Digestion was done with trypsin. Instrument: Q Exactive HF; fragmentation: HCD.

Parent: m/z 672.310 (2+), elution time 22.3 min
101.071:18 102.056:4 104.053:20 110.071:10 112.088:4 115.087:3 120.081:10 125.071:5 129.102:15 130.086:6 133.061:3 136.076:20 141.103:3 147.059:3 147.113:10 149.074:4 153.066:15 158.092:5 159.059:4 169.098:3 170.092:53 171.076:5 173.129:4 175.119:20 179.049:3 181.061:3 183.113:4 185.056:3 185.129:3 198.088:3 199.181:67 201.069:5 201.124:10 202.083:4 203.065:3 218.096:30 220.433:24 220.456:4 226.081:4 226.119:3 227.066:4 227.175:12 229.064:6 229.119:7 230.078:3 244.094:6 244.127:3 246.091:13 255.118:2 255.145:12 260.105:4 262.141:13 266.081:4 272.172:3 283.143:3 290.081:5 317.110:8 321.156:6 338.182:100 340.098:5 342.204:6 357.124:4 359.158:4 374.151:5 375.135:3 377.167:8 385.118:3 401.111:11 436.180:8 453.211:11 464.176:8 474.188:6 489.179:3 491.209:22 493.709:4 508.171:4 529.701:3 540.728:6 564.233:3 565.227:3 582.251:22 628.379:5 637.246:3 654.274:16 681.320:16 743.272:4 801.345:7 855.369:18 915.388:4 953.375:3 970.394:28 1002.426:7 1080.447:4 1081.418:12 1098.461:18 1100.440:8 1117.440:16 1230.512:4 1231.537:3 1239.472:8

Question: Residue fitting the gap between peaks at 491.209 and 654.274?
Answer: The residue matching the gap of 163.065 is tyrosine (Y), residue mass 163.063.

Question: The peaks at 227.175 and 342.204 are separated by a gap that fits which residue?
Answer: Observed 115.029, residue mass 115.027, matched to aspartate (D).

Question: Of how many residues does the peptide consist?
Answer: Its length is 11 residues.

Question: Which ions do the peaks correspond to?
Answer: 120.08 immonium F, 129.10 y1-18, 130.09 y1-17, 136.08 immonium Y, 147.11 y1, 199.18 a2, 227.18 b2, 244.13 y2-18, 262.14 y2, 317.11 int(DSN), 342.20 b3, 359.16 y3-18, 377.17 y3, 464.18 int(DSNF), 474.19 y4-17, 491.21 y4, 508.17 int(YNDD), 637.25 y5-17, 654.27 y5, 801.35 y6, 915.39 y7, 1002.43 y8, 1117.44 y9, 1230.51 y10

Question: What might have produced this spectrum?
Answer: IIDSNFYNDDK
Conf.: 99%

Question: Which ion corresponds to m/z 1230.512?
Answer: Peak at m/z 1230.512, assigned y10: the last 10 residues (IDSNFYNDDK), charge 1+.

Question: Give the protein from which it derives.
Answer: Uncharacterized protein (PF3D7_1221900, Q8I5J4), residues 37 to 47.

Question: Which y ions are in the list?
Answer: y1, y2, y3, y4, y5, y6, y7, y8, y9 and y10.

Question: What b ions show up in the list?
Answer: b2 and b3.